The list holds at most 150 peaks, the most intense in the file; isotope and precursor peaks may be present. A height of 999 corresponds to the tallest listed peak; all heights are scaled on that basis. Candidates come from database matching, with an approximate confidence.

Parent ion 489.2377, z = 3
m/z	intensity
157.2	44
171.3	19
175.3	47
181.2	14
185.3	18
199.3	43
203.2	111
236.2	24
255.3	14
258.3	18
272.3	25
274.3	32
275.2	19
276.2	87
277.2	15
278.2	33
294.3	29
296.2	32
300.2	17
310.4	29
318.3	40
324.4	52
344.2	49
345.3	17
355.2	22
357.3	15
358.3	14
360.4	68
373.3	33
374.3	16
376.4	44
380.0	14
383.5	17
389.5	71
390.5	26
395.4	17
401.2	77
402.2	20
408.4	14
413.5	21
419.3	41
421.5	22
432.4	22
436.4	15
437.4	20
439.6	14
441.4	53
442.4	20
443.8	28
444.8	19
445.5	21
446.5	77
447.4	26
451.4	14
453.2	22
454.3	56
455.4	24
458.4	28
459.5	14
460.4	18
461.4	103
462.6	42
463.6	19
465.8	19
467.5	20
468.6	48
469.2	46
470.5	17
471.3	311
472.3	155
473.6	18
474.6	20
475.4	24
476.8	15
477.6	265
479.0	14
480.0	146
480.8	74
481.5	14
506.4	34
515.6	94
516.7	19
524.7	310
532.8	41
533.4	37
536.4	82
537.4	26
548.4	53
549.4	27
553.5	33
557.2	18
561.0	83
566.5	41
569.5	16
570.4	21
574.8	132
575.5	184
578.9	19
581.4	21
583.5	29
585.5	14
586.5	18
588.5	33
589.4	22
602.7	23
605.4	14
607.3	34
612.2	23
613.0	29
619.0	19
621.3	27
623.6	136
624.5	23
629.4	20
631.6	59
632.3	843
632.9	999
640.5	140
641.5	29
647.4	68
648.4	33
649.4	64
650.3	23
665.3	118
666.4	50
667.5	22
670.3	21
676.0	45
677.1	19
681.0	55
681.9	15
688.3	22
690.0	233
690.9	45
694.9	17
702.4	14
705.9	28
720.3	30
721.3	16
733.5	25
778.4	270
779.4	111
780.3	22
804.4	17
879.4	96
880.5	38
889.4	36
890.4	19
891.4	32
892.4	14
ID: SDDTGVLMVTHYK
Posterior probability: 99%
Chemical formula: C63H100N16O22S
Theoretical neutral mass: 1464.6919 Da
Precursor mass error: -0.4 ppm
Matched intensity: 29%
Cleavages seen: 8 of 12
Source protein: Uncharacterized protein (CHLRE_07g339700v5, A8ITJ3)
Location: 233-245
Organism: Chlamydomonas reinhardtii
Stretches of unproven order: G5-V6, T10-K13
Interpreted peaks: y(4) 548.4 | y(5) 647.4 | y(6) 778.4 | y(7) 891.4 | y(9)^2+ 524.7 | y(10)^2+ 574.8 | y(11)^2+ 632.3 | y(12)^2+ 690.0 | b(2) 203.2 | b(3) 318.3 | b(4) 419.3 | b(7) 688.3 | y(9)-18^2+ 515.6 | y(11)-18^2+ 623.6 | y(5) isotope 648.4 | y(6) isotope 779.4 | y(7) isotope 892.4

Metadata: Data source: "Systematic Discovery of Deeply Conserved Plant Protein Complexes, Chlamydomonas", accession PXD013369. Organism of origin: Chlamydomonas reinhardtii. Conditions of this sample: run type: fraction series; material: whole cells; fraction: 50. For digestion, trypsin was used. Precursors were fragmented using CID. Fragments were measured at unit resolution, so match them within 0.5 m/z.